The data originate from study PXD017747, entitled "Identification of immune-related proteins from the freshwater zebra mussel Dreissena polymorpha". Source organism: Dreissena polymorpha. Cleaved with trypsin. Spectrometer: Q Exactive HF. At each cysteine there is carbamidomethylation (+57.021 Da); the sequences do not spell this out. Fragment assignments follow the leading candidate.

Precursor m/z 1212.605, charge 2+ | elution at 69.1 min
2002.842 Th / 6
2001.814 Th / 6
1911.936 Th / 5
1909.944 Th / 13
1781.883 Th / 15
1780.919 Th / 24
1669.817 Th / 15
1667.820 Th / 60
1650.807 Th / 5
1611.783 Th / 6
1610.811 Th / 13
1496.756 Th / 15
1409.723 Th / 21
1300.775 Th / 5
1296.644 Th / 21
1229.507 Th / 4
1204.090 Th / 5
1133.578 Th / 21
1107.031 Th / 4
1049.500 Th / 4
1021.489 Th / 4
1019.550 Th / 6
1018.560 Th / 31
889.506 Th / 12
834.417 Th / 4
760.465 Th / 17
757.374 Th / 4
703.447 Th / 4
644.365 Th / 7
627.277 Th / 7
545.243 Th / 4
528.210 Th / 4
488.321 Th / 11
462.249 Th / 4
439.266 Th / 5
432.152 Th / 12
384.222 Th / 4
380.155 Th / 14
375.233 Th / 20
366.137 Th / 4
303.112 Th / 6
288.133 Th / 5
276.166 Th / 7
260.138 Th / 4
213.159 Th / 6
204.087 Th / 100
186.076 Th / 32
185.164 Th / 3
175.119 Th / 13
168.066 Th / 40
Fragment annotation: 175.12 [y1 +R] | 276.17 [y2 +T] | 375.23 [y3 +V] | 488.32 [y4 +I] | 703.45 [y6 +SK] | 760.47 [y7 +G] | 889.51 [y8 +E] | 1018.56 [y9 +E] | 1133.58 [y10 +D] | 1296.64 [y11 +Y] | 1409.72 [y12 +L] | 1496.76 [y13 +S] | 1610.81 [y14 +N] | 1667.82 [y15 +G] | 834.42 [y15(2+)] | 1780.92 [y16 +I] | 1909.94 [y17 +E] | 1049.50 [y19(2+) +GM] | 213.16 [b2 +VL] | 384.22 [b4 +NG] | 1650.81 [y15-NH3] | 627.28 [b6-NH3] | 185.16 [a2] | 1204.09 [parent-NH3(2+)] | 303.11 [NGM internal] | 432.15 [NGME internal]
Top hit: VLNGMEIGNSLYDEEGSKIVTR
Match confidence: 0.99
PTMs: none
Chemical formula: C103H170N28O37S
Theoretical neutral mass: 2423.2002 Da
Intensity explained: 54%
Cleavages seen: 19 of 21
Protein: Phosphoglycerate kinase (DPMN_103136, A0A9D4H9A4)
Position in protein: 245-266
Protein's organism: Dreissena polymorpha
Measured neutral mass: 2423.195 Da